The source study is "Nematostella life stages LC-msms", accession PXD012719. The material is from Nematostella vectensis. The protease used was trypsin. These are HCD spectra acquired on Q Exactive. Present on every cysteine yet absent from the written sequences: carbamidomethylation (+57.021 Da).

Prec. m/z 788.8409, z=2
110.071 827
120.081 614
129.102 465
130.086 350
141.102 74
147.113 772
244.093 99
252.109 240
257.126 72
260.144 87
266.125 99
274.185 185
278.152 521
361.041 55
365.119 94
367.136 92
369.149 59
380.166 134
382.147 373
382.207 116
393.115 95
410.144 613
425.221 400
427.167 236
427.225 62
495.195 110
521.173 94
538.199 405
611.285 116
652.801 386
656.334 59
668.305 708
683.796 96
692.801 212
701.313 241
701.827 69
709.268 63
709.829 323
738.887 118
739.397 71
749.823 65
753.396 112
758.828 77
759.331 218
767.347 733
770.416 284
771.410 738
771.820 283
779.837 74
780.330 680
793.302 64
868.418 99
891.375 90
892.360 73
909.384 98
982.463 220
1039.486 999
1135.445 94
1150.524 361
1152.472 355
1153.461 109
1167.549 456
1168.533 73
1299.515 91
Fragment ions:
* 147.11 = y1 +K
* 278.15 = y2 +M
* 425.22 = y3 +F
* 611.29 = y5 +GE
* 668.31 = y6 +G
* 868.42 = y8 +TV
* 982.46 = y9 +N
* 1039.49 = y10 +G
* 1167.55 = y11 +Q
* 652.80 = y12++ +H
* 709.83 = y13++ +N
* 410.14 = b3 +(+43.01)-DNH
* 538.20 = b4 +Q
* 709.27 = b6 +GN
* 909.38 = b8 +TV
* 1152.47 = b11 +GGE
* 1299.52 = b12 +F
* 129.10 = y1-H2O
* 130.09 = y1-NH3
* 260.14 = y2-H2O
* 1150.52 = y11-NH3
* 701.31 = y13-NH3++
* 393.12 = b3-NH3
* 521.17 = b4-NH3
* 891.38 = b8-H2O
* 892.36 = b8-NH3
* 1135.45 = b11-NH3
* 382.15 = a3
* 779.84 = p-H2O++
* 780.33 = p-NH3++
* 244.09 = internal-GGE
* 252.11 = internal-NH
* 266.13 = internal-HQ
* 380.17 = internal-NHQ
* 110.07 = immonium H
* 120.08 = immonium F
Best candidate: (+43.01)-DNHQGNTVGGEFMK (probable, 90%)
Calculated monoisotopic mass: 1575.6736 Da
Explained intensity: 72%
Order not shown by the fragments: T7-V8, G10-E11